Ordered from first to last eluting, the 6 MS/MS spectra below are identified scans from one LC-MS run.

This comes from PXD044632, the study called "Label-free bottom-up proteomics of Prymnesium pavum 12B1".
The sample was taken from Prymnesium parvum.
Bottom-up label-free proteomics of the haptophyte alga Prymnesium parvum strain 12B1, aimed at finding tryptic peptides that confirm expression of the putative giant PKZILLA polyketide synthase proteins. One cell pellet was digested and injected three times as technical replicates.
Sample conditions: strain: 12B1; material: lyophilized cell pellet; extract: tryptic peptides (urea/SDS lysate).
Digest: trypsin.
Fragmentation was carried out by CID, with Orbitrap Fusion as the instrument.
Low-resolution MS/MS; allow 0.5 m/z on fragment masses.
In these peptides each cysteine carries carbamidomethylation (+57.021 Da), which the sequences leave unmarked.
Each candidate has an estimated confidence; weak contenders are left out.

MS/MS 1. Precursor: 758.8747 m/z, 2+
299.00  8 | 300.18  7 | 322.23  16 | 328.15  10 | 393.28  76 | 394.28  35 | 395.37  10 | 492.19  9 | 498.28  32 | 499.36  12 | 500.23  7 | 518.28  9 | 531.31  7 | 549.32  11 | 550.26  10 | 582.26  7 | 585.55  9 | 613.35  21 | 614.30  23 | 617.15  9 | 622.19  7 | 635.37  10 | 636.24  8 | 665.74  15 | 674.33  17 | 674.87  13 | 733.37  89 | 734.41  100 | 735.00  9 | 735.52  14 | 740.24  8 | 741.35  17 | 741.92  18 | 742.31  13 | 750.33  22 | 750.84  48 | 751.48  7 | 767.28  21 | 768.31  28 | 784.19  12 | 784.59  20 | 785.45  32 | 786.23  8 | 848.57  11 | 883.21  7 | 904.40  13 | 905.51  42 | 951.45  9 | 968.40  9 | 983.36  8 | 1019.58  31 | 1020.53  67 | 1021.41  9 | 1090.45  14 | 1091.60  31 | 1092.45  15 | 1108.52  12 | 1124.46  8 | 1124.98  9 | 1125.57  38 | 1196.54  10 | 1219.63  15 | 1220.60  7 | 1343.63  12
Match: VAQQADGNPSGVAFR (very high, 99%)
Molecular formula: C64H101N21O22; Calculated mass: 1515.7430 Da; Bonds covered: 8 of 14; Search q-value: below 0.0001; Species: Prymnesium parvum
Peaks accounted for:
299.00  8 (?) | 300.18  7 (?) | 322.23  16 (y2) | 328.15  10 (?) | 393.28  76 (y3) | 394.28  35 (?) | 395.37  10 (?) | 492.19  9 (y4) | 498.28  32 (b5) | 499.36  12 (b5 isotope) | 500.23  7 (?) | 518.28  9 (?) | 531.31  7 (y5-18) | 549.32  11 (y5) | 550.26  10 (?) | 582.26  7 (?) | 585.55  9 (?) | 613.35  21 (b6) | 614.30  23 (?) | 617.15  9 (?) | 622.19  7 (?) | 635.37  10 (?) | 636.24  8 (?) | 665.74  15 (?) | 674.33  17 (?) | 674.87  13 (?) | 733.37  89 (y7) | 734.41  100 (?) | 735.00  9 (?) | 735.52  14 (?) | 740.24  8 (?) | 741.35  17 (?) | 741.92  18 (?) | 742.31  13 (?) | 750.33  22 (?) | 750.84  48 (p-17^2) | 751.48  7 (?) | 767.28  21 (?) | 768.31  28 (?) | 784.19  12 (?) | 784.59  20 (?) | 785.45  32 (?) | 786.23  8 (?) | 848.57  11 (?) | 883.21  7 (?) | 904.40  13 (y9) | 905.51  42 (?) | 951.45  9 (b10-17) | 968.40  9 (b10) | 983.36  8 (?) | 1019.58  31 (y10) | 1020.53  67 (?) | 1021.41  9 (?) | 1090.45  14 (y11) | 1091.60  31 (?) | 1092.45  15 (?) | 1108.52  12 (?) | 1124.46  8 (b12) | 1124.98  9 (?) | 1125.57  38 (?) | 1196.54  10 (?) | 1219.63  15 (?) | 1220.60  7 (?) | 1343.63  12 (?)

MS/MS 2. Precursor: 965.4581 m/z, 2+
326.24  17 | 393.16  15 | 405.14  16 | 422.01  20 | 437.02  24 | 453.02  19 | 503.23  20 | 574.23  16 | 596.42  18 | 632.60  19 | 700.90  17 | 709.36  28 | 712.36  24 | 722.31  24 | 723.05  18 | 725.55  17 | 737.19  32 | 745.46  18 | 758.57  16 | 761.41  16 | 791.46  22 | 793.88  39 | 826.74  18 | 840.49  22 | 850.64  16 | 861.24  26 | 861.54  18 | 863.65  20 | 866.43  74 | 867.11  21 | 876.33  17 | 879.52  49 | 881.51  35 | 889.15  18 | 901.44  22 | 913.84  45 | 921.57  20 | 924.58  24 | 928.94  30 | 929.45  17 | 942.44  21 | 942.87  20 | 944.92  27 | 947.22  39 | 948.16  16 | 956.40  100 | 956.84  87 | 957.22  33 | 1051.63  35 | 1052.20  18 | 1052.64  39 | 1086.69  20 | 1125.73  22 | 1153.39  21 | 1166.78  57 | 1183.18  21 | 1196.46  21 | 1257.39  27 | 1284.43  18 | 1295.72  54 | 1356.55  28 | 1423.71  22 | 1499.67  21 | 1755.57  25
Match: ELTYKEDGQEYAQVTR (very high, 99%)
Molecular formula: C83H128N22O31; Calculated mass: 1928.9116 Da; Bonds covered: 9 of 15; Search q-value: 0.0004; Species: Prymnesium parvum
Peaks accounted for:
326.24  17 (b3-18) | 393.16  15 (?) | 405.14  16 (?) | 422.01  20 (?) | 437.02  24 (?) | 453.02  19 (?) | 503.23  20 (y4) | 574.23  16 (y5) | 596.42  18 (?) | 632.60  19 (?) | 700.90  17 (?) | 709.36  28 (?) | 712.36  24 (y12^2) | 722.31  24 (?) | 723.05  18 (?) | 725.55  17 (?) | 737.19  32 (y6) | 745.46  18 (?) | 758.57  16 (?) | 761.41  16 (?) | 791.46  22 (?) | 793.88  39 (y13^2) | 826.74  18 (?) | 840.49  22 (?) | 850.64  16 (?) | 861.24  26 (?) | 861.54  18 (b7-18) | 863.65  20 (?) | 866.43  74 (y7) | 867.11  21 (?) | 876.33  17 (?) | 879.52  49 (b7) | 881.51  35 (?) | 889.15  18 (?) | 901.44  22 (?) | 913.84  45 (?) | 921.57  20 (?) | 924.58  24 (?) | 928.94  30 (?) | 929.45  17 (?) | 942.44  21 (?) | 942.87  20 (?) | 944.92  27 (?) | 947.22  39 (?) | 948.16  16 (?) | 956.40  100 (p-18^2) | 956.84  87 (?) | 957.22  33 (?) | 1051.63  35 (y9) | 1052.20  18 (?) | 1052.64  39 (?) | 1086.69  20 (?) | 1125.73  22 (?) | 1153.39  21 (?) | 1166.78  57 (y10) | 1183.18  21 (?) | 1196.46  21 (?) | 1257.39  27 (?) | 1284.43  18 (?) | 1295.72  54 (y11) | 1356.55  28 (b11) | 1423.71  22 (y12) | 1499.67  21 (?) | 1755.57  25 (?)

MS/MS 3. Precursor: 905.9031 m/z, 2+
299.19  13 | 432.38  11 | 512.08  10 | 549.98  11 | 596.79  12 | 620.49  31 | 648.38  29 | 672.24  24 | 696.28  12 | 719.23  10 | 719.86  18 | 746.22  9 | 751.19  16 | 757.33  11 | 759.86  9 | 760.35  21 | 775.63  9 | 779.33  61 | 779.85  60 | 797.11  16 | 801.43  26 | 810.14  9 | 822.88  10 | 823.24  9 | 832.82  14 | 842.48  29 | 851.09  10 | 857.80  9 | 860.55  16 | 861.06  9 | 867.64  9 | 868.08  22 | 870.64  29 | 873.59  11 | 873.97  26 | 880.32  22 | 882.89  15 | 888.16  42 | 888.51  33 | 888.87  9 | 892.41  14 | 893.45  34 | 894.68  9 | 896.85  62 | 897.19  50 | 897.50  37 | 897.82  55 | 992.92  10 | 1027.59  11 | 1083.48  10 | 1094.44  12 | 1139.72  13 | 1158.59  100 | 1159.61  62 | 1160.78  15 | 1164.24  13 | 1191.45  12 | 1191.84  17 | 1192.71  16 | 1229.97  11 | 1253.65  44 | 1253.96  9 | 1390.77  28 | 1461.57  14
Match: EYQHNFCLASEGVEK (very high, 99%)
Molecular formula: C78H115N21O27S; Calculated mass: 1809.7992 Da; Bonds covered: 5 of 14; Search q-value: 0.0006; Species: Prymnesium parvum
Peaks accounted for:
299.19  13 (?) | 432.38  11 (y4) | 512.08  10 (?) | 549.98  11 (?) | 596.79  12 (?) | 620.49  31 (?) | 648.38  29 (y6) | 672.24  24 (b5) | 696.28  12 (?) | 719.23  10 (?) | 719.86  18 (?) | 746.22  9 (?) | 751.19  16 (?) | 757.33  11 (?) | 759.86  9 (?) | 760.35  21 (?) | 775.63  9 (?) | 779.33  61 (?) | 779.85  60 (?) | 797.11  16 (?) | 801.43  26 (b6-18) | 810.14  9 (?) | 822.88  10 (?) | 823.24  9 (?) | 832.82  14 (?) | 842.48  29 (?) | 851.09  10 (?) | 857.80  9 (?) | 860.55  16 (?) | 861.06  9 (?) | 867.64  9 (?) | 868.08  22 (?) | 870.64  29 (?) | 873.59  11 (?) | 873.97  26 (?) | 880.32  22 (?) | 882.89  15 (?) | 888.16  42 (?) | 888.51  33 (?) | 888.87  9 (?) | 892.41  14 (?) | 893.45  34 (?) | 894.68  9 (?) | 896.85  62 (p-18^2) | 897.19  50 (?) | 897.50  37 (?) | 897.82  55 (?) | 992.92  10 (?) | 1027.59  11 (?) | 1083.48  10 (?) | 1094.44  12 (?) | 1139.72  13 (y10) | 1158.59  100 (?) | 1159.61  62 (?) | 1160.78  15 (?) | 1164.24  13 (?) | 1191.45  12 (?) | 1191.84  17 (?) | 1192.71  16 (?) | 1229.97  11 (?) | 1253.65  44 (y11) | 1253.96  9 (?) | 1390.77  28 (y12) | 1461.57  14 (?)

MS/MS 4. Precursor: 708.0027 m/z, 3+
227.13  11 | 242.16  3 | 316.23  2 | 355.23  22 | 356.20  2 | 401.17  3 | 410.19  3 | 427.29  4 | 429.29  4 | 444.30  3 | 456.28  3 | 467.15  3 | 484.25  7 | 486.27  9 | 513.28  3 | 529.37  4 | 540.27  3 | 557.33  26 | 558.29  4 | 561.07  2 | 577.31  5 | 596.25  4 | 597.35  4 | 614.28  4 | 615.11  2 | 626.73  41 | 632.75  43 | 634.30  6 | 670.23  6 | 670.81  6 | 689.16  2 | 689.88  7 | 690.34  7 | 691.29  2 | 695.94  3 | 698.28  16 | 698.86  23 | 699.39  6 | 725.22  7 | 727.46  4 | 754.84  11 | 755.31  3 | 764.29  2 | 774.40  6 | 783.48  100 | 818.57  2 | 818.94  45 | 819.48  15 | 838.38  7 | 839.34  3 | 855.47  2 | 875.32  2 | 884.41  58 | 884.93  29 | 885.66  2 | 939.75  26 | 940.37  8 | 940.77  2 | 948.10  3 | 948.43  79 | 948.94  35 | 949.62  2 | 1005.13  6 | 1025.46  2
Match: ILQMAGIQDCYTASQGHTK (high, 90%)
Molecular formula: C89H144N26O30S2; Calculated mass: 2120.9983 Da; Bonds covered: 8 of 18; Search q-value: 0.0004; Species: Prymnesium parvum
Peaks accounted for:
227.13  11 (b2) | 242.16  3 (?) | 316.23  2 (?) | 355.23  22 (b3) | 356.20  2 (b3 isotope) | 401.17  3 (?) | 410.19  3 (?) | 427.29  4 (?) | 429.29  4 (?) | 444.30  3 (?) | 456.28  3 (?) | 467.15  3 (?) | 484.25  7 (?) | 486.27  9 (b4) | 513.28  3 (?) | 529.37  4 (?) | 540.27  3 (?) | 557.33  26 (b5) | 558.29  4 (b5 isotope) | 561.07  2 (?) | 577.31  5 (?) | 596.25  4 (?) | 597.35  4 (b6-17) | 614.28  4 (b6) | 615.11  2 (b6 isotope) | 626.73  41 (?) | 632.75  43 (y17^3) | 634.30  6 (y11^2) | 670.23  6 (?) | 670.81  6 (?) | 689.16  2 (?) | 689.88  7 (?) | 690.34  7 (?) | 691.29  2 (?) | 695.94  3 (?) | 698.28  16 (y12^2 or b12^2) | 698.86  23 (?) | 699.39  6 (?) | 725.22  7 (?) | 727.46  4 (b7) | 754.84  11 (y13^2) | 755.31  3 (?) | 764.29  2 (?) | 774.40  6 (?) | 783.48  100 (y14^2) | 818.57  2 (?) | 818.94  45 (y15^2) | 819.48  15 (?) | 838.38  7 (?) | 839.34  3 (?) | 855.47  2 (b8) | 875.32  2 (?) | 884.41  58 (y16^2) | 884.93  29 (?) | 885.66  2 (?) | 939.75  26 (y17-18^2 or y17-17^2) | 940.37  8 (?) | 940.77  2 (?) | 948.10  3 (?) | 948.43  79 (y17^2) | 948.94  35 (?) | 949.62  2 (?) | 1005.13  6 (y18^2) | 1025.46  2 (?)

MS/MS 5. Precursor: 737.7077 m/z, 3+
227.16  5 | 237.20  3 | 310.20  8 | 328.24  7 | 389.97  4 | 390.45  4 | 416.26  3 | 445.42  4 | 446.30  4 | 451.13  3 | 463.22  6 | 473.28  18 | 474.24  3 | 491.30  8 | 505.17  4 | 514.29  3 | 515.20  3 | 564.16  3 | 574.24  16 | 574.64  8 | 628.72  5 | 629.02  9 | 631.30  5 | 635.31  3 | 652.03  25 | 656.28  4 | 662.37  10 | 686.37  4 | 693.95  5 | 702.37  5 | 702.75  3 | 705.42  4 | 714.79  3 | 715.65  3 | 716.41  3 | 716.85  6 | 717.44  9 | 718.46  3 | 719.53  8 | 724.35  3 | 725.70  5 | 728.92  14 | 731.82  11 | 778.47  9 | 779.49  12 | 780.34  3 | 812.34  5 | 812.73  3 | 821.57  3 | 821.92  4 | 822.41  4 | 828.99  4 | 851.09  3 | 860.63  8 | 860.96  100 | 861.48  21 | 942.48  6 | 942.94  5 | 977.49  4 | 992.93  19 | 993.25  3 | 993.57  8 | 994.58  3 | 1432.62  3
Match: LLTYPM[+15.9949]PPASDGHAQQVLTR (high, 90%)
Molecular formula: C97H155N27O30S; Calculated mass: 2210.1154 Da; Bonds covered: 4 of 19; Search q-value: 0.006; Species: Prymnesium parvum
Peaks accounted for:
227.16  5 (b2) | 237.20  3 (?) | 310.20  8 (b3-18) | 328.24  7 (b3) | 389.97  4 (?) | 390.45  4 (?) | 416.26  3 (?) | 445.42  4 (?) | 446.30  4 (?) | 451.13  3 (?) | 463.22  6 (?) | 473.28  18 (b4-18) | 474.24  3 (b4-18 isotope) | 491.30  8 (b4) | 505.17  4 (?) | 514.29  3 (?) | 515.20  3 (?) | 564.16  3 (?) | 574.24  16 (?) | 574.64  8 (y16^3) | 628.72  5 (?) | 629.02  9 (y17^3) | 631.30  5 (?) | 635.31  3 (?) | 652.03  25 (?) | 656.28  4 (?) | 662.37  10 (y18^3) | 686.37  4 (?) | 693.95  5 (?) | 702.37  5 (?) | 702.75  3 (?) | 705.42  4 (?) | 714.79  3 (?) | 715.65  3 (?) | 716.41  3 (?) | 716.85  6 (?) | 717.44  9 (b6-18) | 718.46  3 (b6-18 isotope) | 719.53  8 (?) | 724.35  3 (?) | 725.70  5 (?) | 728.92  14 (?) | 731.82  11 (p-18^3) | 778.47  9 (?) | 779.49  12 (?) | 780.34  3 (?) | 812.34  5 (y15^2) | 812.73  3 (?) | 821.57  3 (?) | 821.92  4 (?) | 822.41  4 (?) | 828.99  4 (?) | 851.09  3 (?) | 860.63  8 (?) | 860.96  100 (y16^2) | 861.48  21 (?) | 942.48  6 (y17^2) | 942.94  5 (?) | 977.49  4 (?) | 992.93  19 (y18^2) | 993.25  3 (?) | 993.57  8 (?) | 994.58  3 (?) | 1432.62  3 (?)

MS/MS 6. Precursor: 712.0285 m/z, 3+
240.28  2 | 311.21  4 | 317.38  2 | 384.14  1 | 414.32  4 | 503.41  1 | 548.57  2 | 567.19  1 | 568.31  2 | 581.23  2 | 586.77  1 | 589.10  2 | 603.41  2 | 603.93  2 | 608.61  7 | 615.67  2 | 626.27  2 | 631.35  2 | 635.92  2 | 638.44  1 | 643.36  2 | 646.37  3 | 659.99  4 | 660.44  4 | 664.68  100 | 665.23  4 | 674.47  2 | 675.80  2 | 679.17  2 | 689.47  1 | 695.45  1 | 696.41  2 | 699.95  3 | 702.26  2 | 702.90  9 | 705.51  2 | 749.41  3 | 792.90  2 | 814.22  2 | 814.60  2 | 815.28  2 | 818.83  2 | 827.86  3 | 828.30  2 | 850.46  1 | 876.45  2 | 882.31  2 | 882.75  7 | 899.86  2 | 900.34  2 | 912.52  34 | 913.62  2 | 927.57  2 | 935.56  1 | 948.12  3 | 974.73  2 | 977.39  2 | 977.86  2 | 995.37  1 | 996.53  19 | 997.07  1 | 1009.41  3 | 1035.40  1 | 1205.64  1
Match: AAPAPAAAEVWPSIGGVGGYHR (high, 90%)
Molecular formula: C97H144N28O27; Calculated mass: 2133.0756 Da; Bonds covered: 3 of 21; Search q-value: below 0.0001; Species: Prymnesium parvum
Peaks accounted for:
240.28  2 (b3) | 311.21  4 (b4) | 317.38  2 (?) | 384.14  1 (?) | 414.32  4 (?) | 503.41  1 (?) | 548.57  2 (?) | 567.19  1 (?) | 568.31  2 (?) | 581.23  2 (?) | 586.77  1 (?) | 589.10  2 (?) | 603.41  2 (?) | 603.93  2 (?) | 608.61  7 (?) | 615.67  2 (?) | 626.27  2 (?) | 631.35  2 (?) | 635.92  2 (?) | 638.44  1 (?) | 643.36  2 (?) | 646.37  3 (?) | 659.99  4 (?) | 660.44  4 (?) | 664.68  100 (y20^3) | 665.23  4 (?) | 674.47  2 (?) | 675.80  2 (?) | 679.17  2 (?) | 689.47  1 (?) | 695.45  1 (?) | 696.41  2 (?) | 699.95  3 (?) | 702.26  2 (?) | 702.90  9 (?) | 705.51  2 (?) | 749.41  3 (?) | 792.90  2 (?) | 814.22  2 (?) | 814.60  2 (?) | 815.28  2 (?) | 818.83  2 (?) | 827.86  3 (?) | 828.30  2 (?) | 850.46  1 (?) | 876.45  2 (?) | 882.31  2 (?) | 882.75  7 (?) | 899.86  2 (?) | 900.34  2 (?) | 912.52  34 (y18^2) | 913.62  2 (?) | 927.57  2 (?) | 935.56  1 (?) | 948.12  3 (y19^2) | 974.73  2 (?) | 977.39  2 (?) | 977.86  2 (?) | 995.37  1 (?) | 996.53  19 (y20^2) | 997.07  1 (?) | 1009.41  3 (?) | 1035.40  1 (?) | 1205.64  1 (?)